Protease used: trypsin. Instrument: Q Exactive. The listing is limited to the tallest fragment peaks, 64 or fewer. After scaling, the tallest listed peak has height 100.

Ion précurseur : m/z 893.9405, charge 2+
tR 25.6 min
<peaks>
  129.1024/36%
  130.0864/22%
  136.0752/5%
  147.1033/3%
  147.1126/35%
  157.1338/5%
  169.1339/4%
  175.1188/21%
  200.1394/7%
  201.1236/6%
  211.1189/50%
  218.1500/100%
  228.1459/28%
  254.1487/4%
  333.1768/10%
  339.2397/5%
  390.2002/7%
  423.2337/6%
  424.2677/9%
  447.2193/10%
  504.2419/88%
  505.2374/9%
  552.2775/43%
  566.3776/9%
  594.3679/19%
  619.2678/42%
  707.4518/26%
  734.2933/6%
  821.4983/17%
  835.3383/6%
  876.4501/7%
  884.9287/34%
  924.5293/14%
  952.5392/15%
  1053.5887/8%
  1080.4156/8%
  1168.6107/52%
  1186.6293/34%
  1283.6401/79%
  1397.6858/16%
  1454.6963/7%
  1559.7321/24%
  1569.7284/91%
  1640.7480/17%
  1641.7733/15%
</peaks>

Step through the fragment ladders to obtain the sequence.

The neutral mass is 1785.866 Da for the 2+ precursor at m/z 893.9405.

y series, C-terminal residue first, counted from water plus a proton (19.018):
y1 147.1126: +128.0948 = K
y2 218.1500: +71.0374 = A
y3 333.1768: +115.0268 = D
y4 390.2002: +57.0234 = G
y5 447.2193: +57.0191 = G
y6 504.2419: +57.0226 = G
y7 619.2678: +115.0259 = D
y8 734.2933: +115.0255 = D
y9 835.3383: +101.0450 = T
y11 1080.4156: +245.0773 = a gap (could be M + N, in either order)
y? 1559.7321: +479.3165 = an open gap
Subtract the last y ion from the whole peptide (MH+): 227.14 = a gap (could be A + R, or L/I + N, or Q + V, in either order)

b ladder (N-terminus first), start = proton (1.007):
b2 228.1459: +227.1386 = a gap (could be A + R, or L/I + N, or Q + V, in either order)
b4 424.2677: +196.1218 = a gap (could be P + V, in either order)
b6 594.3679: +170.1002 = a gap (could be A + V, or G + L/I, in either order)
b7 707.4518: +113.0839 = L/I
b8 821.4983: +114.0465 = N
b9 952.5392: +131.0409 = M
b10 1053.5887: +101.0495 = T
b11 1168.6107: +115.0220 = D
b12 1283.6401: +115.0294 = D
b? 1397.6858: +114.0457 = maybe N, or G + G
b? 1454.6963: +57.0105 = G
b? 1569.7284: +115.0321 = D
b? 1640.7480: +71.0196 = A
Last b ion to MH+ minus water: 128.12 = K

Sequence with mass gaps: [gap 227.1386][gap 196.1218][gap 170.1002]LNMTDDGGGDAK. L stands for leucine or isoleucine, which have the same mass.

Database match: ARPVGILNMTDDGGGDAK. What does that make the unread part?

AR accounts for the 227.1386 gap (calc. 227.138).
PV accounts for the 196.1218 gap (calc. 196.121).
GI accounts for the 170.1002 gap (calc. 170.106).
Peptide mass: 1785.868 Da (calculated).

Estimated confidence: near certain, 99%
Fragment ions: 147.11 is y1, 218.15 is y2, 333.18 is y3, 390.20 is y4, 447.22 is y5, 504.24 is y6, 619.27 is y7, 734.29 is y8, 835.34 is y9, 1080.42 is y11, 1559.73 is y16, 228.15 is b2, 424.27 is b4, 594.37 is b6, 707.45 is b7, 821.50 is b8, 952.54 is b9, 1053.59 is b10, 1168.61 is b11, 1283.64 is b12, 1397.69 is b14, 1454.70 is b15, 1569.73 is b16, 1640.75 is b17, 129.10 is y1-H2O, 130.09 is y1-NH3, 200.14 is y2-H2O, 201.12 is y2-NH3, 211.12 is b2-NH3, 566.38 is a6, 884.93 is precursor-H2O++, 254.15 is int. PVG